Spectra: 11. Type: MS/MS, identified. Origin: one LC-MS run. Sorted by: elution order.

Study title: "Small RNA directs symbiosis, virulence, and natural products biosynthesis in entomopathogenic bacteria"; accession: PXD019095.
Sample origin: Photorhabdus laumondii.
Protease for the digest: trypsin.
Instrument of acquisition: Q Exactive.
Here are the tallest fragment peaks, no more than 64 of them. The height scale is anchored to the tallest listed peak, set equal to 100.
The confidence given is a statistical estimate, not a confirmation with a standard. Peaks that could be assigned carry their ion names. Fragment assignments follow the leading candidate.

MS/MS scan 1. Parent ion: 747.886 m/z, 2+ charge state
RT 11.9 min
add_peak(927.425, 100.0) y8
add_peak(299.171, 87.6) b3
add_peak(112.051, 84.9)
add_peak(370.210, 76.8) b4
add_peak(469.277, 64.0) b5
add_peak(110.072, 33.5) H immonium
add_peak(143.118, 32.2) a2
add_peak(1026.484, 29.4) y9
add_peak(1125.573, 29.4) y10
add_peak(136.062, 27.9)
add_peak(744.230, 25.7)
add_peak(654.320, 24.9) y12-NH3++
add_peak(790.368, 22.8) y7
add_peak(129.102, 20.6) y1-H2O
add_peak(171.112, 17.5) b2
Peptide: AVQAVVHQNENASK (very likely)
Mods: none; Molecular formula: C62H103N21O22; Share of listed intensity explained: 80%; Backbone bonds with an ion: 6 of 13; Stretches of unproven order: A1-V2, Q8-K14

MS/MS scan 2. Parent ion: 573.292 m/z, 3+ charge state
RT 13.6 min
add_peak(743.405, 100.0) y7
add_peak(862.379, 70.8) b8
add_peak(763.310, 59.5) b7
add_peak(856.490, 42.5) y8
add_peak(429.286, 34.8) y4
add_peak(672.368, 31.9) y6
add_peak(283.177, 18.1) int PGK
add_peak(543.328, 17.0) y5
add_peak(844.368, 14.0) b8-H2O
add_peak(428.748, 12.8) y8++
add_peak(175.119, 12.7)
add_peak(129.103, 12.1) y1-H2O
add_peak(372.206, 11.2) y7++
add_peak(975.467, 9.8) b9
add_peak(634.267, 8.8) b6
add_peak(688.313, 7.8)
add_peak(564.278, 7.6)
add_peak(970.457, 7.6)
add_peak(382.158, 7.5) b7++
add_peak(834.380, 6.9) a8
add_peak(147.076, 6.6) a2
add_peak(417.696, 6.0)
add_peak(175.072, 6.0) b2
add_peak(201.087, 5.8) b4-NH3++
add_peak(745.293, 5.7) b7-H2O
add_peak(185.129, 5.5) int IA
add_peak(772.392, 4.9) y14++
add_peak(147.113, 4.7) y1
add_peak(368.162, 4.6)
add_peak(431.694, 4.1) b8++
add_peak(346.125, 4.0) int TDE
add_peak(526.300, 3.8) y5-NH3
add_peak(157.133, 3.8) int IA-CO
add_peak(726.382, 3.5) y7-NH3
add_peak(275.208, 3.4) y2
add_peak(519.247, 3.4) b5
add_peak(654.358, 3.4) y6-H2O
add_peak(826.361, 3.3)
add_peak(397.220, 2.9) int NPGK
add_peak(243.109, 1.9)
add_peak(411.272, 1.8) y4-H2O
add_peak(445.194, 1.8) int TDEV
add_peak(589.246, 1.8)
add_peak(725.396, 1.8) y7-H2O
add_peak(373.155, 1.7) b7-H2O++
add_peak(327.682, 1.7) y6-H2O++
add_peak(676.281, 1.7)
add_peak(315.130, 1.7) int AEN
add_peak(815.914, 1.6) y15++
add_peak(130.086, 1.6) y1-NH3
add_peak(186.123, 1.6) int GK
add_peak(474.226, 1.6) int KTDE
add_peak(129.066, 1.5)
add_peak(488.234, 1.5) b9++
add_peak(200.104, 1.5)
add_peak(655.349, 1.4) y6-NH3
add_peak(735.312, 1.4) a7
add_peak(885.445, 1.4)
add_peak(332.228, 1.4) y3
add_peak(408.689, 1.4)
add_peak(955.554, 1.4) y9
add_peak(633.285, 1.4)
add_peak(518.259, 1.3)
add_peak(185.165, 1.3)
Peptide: SSDKTDEVIAENPGKK (near certain)
Mods: none; Molecular formula: C71H120N20O29; Share of listed intensity explained: 90%; Backbone bonds with an ion: 13 of 15; Stretches of unproven order: D3-T5

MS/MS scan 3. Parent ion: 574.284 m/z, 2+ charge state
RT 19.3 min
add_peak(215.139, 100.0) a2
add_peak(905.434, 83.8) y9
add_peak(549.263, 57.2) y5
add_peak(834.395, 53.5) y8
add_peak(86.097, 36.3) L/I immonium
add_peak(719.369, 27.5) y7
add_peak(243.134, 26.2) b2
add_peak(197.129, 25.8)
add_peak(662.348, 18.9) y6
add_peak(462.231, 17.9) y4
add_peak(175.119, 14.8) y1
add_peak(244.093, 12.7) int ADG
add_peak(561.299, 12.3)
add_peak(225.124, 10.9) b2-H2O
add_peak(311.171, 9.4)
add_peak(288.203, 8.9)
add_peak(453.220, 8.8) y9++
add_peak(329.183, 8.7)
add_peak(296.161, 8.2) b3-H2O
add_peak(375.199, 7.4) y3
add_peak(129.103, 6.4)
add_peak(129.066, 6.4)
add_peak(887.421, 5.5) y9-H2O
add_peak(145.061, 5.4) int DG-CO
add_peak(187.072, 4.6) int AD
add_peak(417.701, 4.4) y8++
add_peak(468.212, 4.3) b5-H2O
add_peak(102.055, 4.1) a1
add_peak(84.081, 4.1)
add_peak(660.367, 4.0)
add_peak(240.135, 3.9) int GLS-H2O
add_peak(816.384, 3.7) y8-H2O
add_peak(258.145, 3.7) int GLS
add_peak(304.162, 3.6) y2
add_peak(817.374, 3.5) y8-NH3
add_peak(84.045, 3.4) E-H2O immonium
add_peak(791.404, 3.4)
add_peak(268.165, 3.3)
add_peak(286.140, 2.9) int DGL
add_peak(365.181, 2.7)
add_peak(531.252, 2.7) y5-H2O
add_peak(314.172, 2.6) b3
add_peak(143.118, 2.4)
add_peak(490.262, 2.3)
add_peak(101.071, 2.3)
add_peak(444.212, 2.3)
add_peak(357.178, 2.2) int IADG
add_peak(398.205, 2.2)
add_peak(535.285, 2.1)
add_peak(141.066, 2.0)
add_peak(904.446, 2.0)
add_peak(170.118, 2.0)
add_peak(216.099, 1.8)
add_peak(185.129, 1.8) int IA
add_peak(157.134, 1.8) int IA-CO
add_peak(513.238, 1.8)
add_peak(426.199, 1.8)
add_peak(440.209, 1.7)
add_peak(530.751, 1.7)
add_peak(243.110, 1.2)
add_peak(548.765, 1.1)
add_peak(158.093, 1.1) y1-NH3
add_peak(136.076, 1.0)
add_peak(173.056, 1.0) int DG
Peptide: EIADGLSSAER (near certain)
Mods: none; Molecular formula: C46H78N14O20; Share of listed intensity explained: 81%; Backbone bonds with an ion: 9 of 10; Stretches of unproven order: E1-I2

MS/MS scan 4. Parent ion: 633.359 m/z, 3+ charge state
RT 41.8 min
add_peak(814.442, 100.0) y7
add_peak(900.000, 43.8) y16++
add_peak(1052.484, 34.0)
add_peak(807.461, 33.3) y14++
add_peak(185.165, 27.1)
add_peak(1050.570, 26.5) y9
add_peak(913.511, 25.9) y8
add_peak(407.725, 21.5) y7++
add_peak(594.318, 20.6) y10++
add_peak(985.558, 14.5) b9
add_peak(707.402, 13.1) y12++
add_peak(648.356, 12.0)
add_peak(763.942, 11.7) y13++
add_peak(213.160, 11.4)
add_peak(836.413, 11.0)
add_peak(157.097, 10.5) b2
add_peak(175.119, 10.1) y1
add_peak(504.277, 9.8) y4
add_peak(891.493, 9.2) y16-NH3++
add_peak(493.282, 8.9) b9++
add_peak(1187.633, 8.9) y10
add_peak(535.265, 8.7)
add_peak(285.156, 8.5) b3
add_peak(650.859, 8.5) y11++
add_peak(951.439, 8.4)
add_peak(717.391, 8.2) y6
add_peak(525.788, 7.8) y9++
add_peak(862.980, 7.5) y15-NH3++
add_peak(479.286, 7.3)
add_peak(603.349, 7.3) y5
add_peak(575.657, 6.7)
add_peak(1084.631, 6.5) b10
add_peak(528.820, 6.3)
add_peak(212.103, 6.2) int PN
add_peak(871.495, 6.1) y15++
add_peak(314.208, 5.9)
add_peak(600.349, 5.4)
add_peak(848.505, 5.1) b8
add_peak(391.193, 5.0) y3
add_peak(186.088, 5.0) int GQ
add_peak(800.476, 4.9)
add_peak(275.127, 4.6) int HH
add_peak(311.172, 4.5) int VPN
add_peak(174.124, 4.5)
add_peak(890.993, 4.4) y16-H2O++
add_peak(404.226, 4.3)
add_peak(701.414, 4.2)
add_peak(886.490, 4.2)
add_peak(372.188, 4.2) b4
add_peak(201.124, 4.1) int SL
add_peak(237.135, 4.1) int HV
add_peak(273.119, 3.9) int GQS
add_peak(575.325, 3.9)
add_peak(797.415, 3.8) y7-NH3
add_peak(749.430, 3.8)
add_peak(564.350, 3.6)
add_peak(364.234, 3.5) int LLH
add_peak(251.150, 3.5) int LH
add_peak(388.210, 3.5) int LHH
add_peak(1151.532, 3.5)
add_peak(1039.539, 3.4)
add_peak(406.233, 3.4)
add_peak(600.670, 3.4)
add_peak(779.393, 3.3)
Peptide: VGQSLLLHHVPNVLSER (near certain)
Mods: none; Molecular formula: C84H140N26O24; Share of listed intensity explained: 72%; Backbone bonds with an ion: 15 of 16; Stretches of unproven order: S15-E16
Likely also present: LVTDGMLMAASR/2 at m/z 632.82, with b2 213.160, b3 314.208, y4 404.226, y5 535.265, y6 648.356, y7 779.393, y8 836.413, y9 951.439, y10 1052.484

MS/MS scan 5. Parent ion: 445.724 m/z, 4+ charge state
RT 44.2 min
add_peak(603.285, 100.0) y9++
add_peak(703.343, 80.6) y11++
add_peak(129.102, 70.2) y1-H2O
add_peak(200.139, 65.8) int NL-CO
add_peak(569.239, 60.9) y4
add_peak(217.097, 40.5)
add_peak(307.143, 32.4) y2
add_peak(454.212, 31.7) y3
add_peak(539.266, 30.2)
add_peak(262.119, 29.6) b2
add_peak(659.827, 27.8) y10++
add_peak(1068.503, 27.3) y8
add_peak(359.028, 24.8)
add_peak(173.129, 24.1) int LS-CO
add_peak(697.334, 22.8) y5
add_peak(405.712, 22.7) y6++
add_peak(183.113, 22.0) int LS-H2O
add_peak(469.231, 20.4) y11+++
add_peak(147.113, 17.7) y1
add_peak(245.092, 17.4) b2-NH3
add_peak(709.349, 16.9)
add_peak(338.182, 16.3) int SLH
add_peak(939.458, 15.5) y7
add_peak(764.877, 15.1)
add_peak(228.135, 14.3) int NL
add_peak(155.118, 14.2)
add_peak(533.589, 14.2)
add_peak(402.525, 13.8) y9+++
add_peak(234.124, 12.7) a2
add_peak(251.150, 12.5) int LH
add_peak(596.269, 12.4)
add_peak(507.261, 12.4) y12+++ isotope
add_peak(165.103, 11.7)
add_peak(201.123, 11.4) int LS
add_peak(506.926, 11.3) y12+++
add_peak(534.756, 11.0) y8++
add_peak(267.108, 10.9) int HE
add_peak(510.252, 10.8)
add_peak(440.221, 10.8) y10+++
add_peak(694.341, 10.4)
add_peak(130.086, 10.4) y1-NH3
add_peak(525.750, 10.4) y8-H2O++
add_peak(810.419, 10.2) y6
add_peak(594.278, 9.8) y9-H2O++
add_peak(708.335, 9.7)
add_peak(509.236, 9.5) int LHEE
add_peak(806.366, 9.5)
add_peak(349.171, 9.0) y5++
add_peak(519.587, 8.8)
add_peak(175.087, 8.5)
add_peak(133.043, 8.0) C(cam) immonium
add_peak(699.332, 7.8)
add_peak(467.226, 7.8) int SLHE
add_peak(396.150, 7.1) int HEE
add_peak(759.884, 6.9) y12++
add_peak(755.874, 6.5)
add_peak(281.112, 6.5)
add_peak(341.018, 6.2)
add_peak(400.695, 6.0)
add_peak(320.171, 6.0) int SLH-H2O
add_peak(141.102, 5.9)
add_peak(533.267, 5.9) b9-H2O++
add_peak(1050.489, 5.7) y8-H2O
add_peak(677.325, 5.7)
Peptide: FNLSLHEELKDFC[+57.0215]K (near certain)
Mods: carbamidomethylation on C13; Molecular formula: C80H122N20O24S; Share of listed intensity explained: 77%; Backbone bonds with an ion: 12 of 13; Stretches of unproven order: F1-N2

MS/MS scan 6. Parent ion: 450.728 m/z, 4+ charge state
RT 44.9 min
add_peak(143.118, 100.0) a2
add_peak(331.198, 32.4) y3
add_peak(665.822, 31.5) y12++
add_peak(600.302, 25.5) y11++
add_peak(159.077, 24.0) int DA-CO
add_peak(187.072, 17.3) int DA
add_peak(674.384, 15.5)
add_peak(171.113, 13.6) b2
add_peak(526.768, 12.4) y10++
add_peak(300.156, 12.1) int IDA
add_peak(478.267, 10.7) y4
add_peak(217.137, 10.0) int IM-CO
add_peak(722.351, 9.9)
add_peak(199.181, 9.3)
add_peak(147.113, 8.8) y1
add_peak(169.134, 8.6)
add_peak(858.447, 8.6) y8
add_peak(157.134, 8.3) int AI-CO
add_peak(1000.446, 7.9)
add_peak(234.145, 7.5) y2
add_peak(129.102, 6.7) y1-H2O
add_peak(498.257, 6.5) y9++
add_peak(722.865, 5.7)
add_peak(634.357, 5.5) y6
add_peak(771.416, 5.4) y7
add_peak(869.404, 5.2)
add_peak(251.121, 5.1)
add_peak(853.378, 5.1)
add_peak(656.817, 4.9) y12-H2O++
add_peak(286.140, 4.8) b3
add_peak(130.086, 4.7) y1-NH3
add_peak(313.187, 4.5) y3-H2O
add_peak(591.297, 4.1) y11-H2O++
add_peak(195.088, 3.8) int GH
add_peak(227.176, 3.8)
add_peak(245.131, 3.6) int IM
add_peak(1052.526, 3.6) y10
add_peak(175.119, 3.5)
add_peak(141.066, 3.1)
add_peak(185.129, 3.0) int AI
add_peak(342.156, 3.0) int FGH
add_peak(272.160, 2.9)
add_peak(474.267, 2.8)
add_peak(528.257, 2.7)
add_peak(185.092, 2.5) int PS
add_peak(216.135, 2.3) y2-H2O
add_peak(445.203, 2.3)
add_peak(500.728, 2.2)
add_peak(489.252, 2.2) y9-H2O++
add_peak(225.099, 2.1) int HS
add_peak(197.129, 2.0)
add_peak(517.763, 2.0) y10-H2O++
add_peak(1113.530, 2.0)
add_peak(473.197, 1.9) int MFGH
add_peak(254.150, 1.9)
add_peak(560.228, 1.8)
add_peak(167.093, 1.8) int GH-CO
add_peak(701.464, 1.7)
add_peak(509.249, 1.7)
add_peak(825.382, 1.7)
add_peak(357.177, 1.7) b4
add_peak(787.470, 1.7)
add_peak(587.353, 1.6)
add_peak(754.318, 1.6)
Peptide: GIDAIMFGHSHGVFPSK (near certain)
Mods: none; Molecular formula: C82H122N22O22S; Share of listed intensity explained: 78%; Backbone bonds with an ion: 14 of 16; Stretches of unproven order: G1-I2, G12-V13

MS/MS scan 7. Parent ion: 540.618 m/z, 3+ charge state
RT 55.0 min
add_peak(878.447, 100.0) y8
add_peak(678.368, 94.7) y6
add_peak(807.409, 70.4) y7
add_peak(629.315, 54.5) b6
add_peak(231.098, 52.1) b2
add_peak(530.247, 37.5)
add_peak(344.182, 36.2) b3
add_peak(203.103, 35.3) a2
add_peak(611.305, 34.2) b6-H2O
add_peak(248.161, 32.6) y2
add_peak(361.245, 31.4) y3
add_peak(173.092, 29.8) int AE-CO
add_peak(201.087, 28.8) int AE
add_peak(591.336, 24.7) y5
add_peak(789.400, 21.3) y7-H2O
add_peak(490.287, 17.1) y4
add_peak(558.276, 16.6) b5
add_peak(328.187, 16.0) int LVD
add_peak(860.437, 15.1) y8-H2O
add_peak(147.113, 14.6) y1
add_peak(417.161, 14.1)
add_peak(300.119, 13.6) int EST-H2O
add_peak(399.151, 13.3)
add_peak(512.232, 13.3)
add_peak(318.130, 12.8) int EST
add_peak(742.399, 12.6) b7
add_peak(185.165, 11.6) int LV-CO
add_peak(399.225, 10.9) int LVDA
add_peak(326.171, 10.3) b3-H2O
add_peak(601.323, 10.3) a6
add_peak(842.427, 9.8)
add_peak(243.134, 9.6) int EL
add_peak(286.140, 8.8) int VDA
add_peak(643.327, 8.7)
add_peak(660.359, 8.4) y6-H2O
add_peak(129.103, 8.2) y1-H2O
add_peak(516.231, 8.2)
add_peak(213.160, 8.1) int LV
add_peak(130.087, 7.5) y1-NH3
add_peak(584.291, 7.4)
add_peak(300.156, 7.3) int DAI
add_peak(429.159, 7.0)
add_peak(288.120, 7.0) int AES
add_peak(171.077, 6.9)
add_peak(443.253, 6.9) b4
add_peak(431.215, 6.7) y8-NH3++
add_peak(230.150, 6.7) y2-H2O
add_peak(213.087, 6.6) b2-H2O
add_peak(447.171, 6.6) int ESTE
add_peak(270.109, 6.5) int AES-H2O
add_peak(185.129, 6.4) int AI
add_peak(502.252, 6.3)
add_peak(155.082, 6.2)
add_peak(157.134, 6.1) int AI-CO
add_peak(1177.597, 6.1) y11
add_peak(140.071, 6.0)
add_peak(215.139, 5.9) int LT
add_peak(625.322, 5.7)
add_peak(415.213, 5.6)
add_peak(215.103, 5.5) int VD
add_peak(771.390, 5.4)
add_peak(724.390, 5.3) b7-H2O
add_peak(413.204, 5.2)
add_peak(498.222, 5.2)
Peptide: TELVDAIAESTELTK (near certain)
Mods: none; Molecular formula: C69H118N16O28; Share of listed intensity explained: 85%; Backbone bonds with an ion: 13 of 14; Stretches of unproven order: T1-E2

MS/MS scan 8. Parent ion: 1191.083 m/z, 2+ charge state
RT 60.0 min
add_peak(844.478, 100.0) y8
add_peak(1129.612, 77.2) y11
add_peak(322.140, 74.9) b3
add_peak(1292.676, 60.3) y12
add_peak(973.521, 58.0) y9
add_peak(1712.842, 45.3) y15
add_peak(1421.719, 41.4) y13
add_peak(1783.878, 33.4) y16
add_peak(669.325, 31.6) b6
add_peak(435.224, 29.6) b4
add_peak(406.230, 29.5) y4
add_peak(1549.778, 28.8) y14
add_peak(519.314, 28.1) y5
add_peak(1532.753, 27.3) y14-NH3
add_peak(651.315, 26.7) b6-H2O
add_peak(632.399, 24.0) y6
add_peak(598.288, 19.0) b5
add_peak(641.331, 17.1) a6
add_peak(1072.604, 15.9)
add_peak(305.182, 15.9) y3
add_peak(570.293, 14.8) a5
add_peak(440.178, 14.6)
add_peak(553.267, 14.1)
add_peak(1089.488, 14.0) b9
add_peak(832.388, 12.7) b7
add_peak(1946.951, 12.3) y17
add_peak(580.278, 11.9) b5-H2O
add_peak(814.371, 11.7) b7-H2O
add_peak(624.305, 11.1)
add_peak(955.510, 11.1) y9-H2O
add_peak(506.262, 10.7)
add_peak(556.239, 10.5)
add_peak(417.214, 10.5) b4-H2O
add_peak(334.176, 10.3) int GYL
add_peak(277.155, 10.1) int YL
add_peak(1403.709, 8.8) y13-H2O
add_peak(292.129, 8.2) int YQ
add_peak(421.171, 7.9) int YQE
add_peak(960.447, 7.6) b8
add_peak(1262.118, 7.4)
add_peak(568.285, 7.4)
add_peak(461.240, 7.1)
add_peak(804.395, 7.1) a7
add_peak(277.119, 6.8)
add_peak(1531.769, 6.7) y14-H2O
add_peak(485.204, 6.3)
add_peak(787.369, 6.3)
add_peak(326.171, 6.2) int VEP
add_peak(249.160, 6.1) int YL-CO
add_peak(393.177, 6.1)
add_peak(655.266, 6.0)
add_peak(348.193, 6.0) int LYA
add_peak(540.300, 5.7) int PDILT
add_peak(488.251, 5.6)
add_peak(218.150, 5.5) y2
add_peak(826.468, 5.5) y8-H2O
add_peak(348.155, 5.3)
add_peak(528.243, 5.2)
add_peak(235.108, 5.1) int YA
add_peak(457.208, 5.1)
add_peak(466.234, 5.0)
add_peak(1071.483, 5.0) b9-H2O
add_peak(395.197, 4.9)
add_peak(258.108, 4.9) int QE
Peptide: TGYLYAYQEYGVEPDILTSAK (near certain)
Mods: none; Molecular formula: C110H161N23O36; Share of listed intensity explained: 86%; Backbone bonds with an ion: 15 of 20; Stretches of unproven order: T1-Y3, G11-V12, P14-D15, A20-K21

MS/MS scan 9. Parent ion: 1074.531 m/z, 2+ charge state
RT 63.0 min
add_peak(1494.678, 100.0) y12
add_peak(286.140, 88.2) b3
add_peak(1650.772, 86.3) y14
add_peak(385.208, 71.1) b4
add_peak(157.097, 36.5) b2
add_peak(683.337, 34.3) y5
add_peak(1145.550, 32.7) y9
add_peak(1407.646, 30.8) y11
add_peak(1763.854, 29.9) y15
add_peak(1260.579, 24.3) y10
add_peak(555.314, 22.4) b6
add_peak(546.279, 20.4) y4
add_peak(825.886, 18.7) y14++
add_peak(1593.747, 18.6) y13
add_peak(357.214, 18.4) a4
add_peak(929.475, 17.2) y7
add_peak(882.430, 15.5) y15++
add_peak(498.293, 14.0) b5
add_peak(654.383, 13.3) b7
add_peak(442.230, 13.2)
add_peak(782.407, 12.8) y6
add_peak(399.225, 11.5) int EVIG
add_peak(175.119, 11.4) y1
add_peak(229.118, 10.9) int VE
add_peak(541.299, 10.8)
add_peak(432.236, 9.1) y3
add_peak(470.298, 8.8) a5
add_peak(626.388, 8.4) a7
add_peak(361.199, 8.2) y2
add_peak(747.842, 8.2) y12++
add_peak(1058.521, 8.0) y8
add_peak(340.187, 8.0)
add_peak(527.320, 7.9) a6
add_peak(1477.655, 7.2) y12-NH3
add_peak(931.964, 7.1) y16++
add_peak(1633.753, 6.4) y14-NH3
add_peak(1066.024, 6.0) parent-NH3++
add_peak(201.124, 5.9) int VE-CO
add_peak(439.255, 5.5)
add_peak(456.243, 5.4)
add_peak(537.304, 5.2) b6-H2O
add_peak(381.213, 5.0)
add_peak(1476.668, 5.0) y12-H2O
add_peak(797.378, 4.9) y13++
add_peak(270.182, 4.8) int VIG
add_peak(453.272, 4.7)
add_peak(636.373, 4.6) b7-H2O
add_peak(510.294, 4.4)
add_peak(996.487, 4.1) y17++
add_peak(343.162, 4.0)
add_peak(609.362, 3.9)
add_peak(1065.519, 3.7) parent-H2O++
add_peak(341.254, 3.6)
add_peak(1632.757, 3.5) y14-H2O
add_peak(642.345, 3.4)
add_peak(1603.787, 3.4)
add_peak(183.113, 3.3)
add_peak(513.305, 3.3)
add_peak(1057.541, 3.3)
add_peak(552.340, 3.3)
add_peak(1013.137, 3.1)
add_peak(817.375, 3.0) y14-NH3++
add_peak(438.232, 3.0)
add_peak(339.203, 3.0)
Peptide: GVEVIGVSFDSEFVHNAWR (near certain)
Mods: none; Molecular formula: C98H142N26O29; Share of listed intensity explained: 90%; Backbone bonds with an ion: 17 of 18; Stretches of unproven order: G1-V2

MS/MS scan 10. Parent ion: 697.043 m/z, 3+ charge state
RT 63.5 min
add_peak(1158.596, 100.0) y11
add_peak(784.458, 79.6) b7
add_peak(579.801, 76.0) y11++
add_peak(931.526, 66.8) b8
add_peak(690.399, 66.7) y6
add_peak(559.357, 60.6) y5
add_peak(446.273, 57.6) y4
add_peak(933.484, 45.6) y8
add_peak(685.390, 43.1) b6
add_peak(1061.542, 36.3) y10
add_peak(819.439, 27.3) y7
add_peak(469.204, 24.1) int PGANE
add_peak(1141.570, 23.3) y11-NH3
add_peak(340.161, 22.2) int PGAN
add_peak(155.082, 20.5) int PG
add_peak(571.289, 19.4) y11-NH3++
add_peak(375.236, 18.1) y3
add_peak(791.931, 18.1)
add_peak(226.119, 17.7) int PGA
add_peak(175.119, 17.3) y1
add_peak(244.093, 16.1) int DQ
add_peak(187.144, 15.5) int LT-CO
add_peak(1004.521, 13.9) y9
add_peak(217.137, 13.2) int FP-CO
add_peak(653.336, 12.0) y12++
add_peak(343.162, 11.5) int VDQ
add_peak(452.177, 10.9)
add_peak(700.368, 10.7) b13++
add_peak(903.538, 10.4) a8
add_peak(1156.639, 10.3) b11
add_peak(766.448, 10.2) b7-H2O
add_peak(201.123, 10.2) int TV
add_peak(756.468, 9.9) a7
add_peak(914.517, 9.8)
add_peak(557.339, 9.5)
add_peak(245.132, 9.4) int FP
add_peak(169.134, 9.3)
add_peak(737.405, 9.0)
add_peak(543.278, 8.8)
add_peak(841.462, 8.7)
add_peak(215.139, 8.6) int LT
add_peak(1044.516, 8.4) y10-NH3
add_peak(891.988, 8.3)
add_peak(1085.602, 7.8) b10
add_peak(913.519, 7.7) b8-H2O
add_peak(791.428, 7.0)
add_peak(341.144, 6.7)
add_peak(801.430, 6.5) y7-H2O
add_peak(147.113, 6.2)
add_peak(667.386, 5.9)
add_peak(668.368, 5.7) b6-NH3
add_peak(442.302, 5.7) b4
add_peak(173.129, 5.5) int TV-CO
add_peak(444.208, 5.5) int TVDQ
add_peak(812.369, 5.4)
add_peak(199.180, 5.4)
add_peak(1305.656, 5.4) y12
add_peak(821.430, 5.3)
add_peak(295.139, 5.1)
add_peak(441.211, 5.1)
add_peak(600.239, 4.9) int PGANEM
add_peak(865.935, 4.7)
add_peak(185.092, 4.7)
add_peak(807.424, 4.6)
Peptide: KLTVDQVFPGANEMIASLR (near certain)
Mods: none; Molecular formula: C92H153N25O28S; Share of listed intensity explained: 87%; Backbone bonds with an ion: 13 of 18; Stretches of unproven order: K1-V4, D5-Q6, S17-L18

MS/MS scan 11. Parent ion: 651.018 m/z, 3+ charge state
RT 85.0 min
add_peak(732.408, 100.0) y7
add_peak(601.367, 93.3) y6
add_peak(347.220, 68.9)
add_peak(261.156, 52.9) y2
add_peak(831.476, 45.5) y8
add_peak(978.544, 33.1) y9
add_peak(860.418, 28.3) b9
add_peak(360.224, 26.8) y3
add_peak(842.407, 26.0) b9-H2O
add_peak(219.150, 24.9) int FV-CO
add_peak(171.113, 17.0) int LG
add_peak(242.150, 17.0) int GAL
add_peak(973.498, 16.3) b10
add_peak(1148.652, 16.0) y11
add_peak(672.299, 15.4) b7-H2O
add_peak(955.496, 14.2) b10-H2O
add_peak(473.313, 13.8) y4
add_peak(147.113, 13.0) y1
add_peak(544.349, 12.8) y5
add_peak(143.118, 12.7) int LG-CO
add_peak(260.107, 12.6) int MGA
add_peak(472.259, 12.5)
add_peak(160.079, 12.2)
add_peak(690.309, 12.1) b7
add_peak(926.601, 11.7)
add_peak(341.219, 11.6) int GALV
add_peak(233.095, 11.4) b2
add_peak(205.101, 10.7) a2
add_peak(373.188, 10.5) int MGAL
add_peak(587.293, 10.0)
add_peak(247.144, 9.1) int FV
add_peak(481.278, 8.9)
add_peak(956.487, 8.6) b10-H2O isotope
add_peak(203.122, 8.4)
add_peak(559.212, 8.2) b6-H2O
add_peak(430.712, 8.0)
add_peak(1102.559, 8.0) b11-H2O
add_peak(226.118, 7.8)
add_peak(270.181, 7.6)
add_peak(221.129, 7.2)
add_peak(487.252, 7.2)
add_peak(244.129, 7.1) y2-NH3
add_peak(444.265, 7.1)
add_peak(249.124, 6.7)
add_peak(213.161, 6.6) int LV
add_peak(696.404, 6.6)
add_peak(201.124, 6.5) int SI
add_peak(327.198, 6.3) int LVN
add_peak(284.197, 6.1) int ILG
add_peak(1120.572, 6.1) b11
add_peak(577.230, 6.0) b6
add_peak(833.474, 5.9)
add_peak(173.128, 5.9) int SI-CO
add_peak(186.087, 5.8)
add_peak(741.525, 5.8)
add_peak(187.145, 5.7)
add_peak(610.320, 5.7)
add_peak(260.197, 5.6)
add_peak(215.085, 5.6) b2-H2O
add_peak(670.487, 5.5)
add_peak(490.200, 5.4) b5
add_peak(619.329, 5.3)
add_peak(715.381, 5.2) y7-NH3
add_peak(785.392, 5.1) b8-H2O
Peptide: MTEGASILGLFVMGALVNK (near certain)
Mods: none; Molecular formula: C87H147N21O25S2; Share of listed intensity explained: 76%; Backbone bonds with an ion: 15 of 18; Stretches of unproven order: M1-T2, E3-A5